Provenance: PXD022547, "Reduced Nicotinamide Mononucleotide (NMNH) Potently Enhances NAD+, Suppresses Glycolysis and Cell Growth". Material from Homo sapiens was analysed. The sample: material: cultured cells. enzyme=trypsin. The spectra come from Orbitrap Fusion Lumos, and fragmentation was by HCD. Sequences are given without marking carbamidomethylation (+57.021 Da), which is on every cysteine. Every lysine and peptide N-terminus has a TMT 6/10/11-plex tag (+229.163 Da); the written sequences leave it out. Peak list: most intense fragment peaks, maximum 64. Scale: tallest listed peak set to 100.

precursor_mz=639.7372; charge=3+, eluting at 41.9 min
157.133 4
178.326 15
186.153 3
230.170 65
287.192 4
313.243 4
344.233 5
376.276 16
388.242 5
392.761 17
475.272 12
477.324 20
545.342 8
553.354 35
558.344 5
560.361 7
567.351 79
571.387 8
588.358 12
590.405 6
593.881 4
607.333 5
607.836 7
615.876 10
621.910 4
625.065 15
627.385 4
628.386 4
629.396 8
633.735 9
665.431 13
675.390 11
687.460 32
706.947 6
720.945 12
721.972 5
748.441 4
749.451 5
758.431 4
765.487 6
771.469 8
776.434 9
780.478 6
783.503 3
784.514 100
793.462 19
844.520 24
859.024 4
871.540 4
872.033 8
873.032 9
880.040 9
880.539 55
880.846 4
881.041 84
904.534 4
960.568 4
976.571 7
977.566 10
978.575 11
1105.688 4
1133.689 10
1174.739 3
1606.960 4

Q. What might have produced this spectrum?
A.
#1 GTSISTKPPLTK: 0.99

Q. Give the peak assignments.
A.
376.28 → y1
477.32 → y2
590.41 → y3
687.46 → y4
344.23 → y4 2+
784.51 → y5
392.76 → y5 2+
571.39 → y6 2+
621.91 → y7 2+
665.43 → y8 2+
721.97 → y9 2+
765.49 → y10 2+
287.19 → b1
388.24 → b2
475.27 → b3
588.36 → b4
675.39 → b5
776.43 → b6
1133.69 → b7
567.35 → b7 2+
615.88 → b8 2+
720.95 → b10 2+
771.47 → b11 2+
758.43 → b6-H2O
558.34 → b7-H2O 2+
560.36 → a4
748.44 → a6
633.74 → precursor-H2O 3+
230.17 → cleaved tag

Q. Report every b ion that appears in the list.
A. b1, b2, b3, b4, b5, b6, b7, b8, b10 and b11.